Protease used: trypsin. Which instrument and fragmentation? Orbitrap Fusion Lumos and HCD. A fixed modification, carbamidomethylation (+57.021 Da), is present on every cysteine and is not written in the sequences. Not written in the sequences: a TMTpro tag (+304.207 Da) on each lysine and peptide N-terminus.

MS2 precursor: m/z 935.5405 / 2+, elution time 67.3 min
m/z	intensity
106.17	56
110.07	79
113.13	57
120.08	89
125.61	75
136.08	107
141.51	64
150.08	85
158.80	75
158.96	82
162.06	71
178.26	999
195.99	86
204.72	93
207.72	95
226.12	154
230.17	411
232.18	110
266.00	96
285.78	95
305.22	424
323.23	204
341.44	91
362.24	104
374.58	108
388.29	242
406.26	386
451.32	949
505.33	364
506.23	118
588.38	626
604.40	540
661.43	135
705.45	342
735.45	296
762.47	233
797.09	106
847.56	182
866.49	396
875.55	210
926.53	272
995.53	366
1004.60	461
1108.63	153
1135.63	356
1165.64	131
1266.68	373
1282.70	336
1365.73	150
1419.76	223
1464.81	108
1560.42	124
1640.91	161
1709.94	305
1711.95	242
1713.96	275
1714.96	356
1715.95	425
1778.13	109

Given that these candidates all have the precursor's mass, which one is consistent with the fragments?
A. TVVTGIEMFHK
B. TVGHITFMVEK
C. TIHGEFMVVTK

Candidate A, TVVTGIEMFHK. Counting the matched b and y ions gives 20 for A, 6 for B and 4 for C.

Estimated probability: 99%
Annotation: Imm-H 110.07 | Imm-F 120.08 | cleaved tag 305.22 | b1 406.26 | y1 451.32 | b2 505.33 | y2 588.38 | b3 604.40 | b4 705.45 | y3 735.45 | b5 762.47 | a6 847.56 | y4 866.49 | b6 875.55 | precursor-18^2 926.53 | y5 995.53 | b7 1004.60 | y6 1108.63 | b8 1135.63 | y7 1165.64 | y8 1266.68 | b9 1282.70 | y9 1365.73 | b10 1419.76 | y10 1464.81